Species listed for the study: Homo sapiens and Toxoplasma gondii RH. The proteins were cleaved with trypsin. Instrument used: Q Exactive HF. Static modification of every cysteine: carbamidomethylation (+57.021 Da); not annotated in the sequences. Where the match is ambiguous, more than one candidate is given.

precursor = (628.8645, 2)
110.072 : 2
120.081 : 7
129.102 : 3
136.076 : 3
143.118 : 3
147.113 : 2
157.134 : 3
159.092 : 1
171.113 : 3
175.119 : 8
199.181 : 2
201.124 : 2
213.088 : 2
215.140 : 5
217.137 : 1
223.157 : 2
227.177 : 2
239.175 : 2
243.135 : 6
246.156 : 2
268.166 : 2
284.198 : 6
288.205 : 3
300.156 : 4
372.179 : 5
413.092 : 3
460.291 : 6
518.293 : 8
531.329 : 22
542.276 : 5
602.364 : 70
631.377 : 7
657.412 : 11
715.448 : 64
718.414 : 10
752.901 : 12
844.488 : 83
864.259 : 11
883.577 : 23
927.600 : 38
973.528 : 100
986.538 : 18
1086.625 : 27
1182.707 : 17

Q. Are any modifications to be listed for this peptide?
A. No modifications to list.

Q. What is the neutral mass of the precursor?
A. Mass (neutral) 1255.714 Da, computed as (m/z − 1.00728) × 2.

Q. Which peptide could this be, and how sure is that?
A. GLLEELAATLAR, 0.99

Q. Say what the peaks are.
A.
* 143.118 = a_2
* 171.113 = b_2
* 175.119 = y_1
* 199.181 = int(LL-CO)
* 215.140 = int(TL)
* 227.177 = int(LL)
* 243.135 = int(LE)
* 246.156 = y_2
* 284.198 = b_3
* 372.179 = int(LEE)
* 460.291 = y_4
* 531.329 = y_5
* 542.276 = b_5
* 602.364 = y_6
* 715.448 = y_7
* 844.488 = y_8
* 973.528 = y_9
* 1086.625 = y_10

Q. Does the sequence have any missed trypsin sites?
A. Zero.

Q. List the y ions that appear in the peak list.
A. y1, y2, y4, y5, y6, y7, y8, y9 and y10.

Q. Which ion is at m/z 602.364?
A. The annotation at m/z 602.364 is y_6, which stands for the last 6 residues (AATLAR), charge 1+.

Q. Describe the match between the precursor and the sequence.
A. Calculated m/z: 628.8641; error: +0.7 ppm.